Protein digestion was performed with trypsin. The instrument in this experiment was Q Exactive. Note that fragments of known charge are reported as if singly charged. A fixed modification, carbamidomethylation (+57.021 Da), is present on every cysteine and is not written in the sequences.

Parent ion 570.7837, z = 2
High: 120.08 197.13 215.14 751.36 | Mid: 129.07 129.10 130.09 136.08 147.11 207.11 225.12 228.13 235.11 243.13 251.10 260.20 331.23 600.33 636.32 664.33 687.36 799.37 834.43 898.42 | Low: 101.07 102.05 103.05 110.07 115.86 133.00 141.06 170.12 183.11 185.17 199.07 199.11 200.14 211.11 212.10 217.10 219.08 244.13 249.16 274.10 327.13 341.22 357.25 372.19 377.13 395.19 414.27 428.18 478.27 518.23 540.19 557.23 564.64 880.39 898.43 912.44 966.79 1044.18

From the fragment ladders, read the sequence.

A precursor at m/z 570.7837 with charge 2+ means a neutral mass of 1139.553 Da.

y ladder, starting at 19.018 for water plus a proton, read from the C-terminus:
y1 147.11: +128.09 = K
y2 260.20: +113.09 = L/I
y3 331.23: +71.03 = A
y4 478.27: +147.04 = M(+15.99)
y? 664.33: +186.06 = a gap, perhaps W, or A + D, or E + G
y? 751.36: +87.03 = S
y? 898.43: +147.07 = F
Remainder from the last y ion to MH+: 242.13 = a gap, perhaps E + L/I, or K + N

These steps get as far as [242.13]FS[186.06]M(ox)ALK, leaving the gaps open. Any L could be I.

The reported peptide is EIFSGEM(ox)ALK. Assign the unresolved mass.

242.13 = EI (calculated 242.127)
186.06 = GE (calculated 186.064)
The peptide's calculated mass is 1139.553 Da.

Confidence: 99%
Assignments: 147.11 y1, 260.20 y2, 331.23 y3, 478.27 y4, 664.33 y6, 751.36 y7, 898.43 y8, 243.13 b2, 129.10 y1-H2O, 130.09 y1-NH3, 414.27 y4-CH4SO, 600.33 y6-CH4SO, 687.36 y7-CH4SO, 834.43 y8-CH4SO, 225.12 b2-H2O, 372.19 b3-H2O, 102.05 a1, 215.14 a2, 207.11 int(FS-CO), 217.10 int(FS-H2O), 219.08 int(M(ox)A), 235.11 int(FS), 274.10 int(SGE), 120.08 imm(F)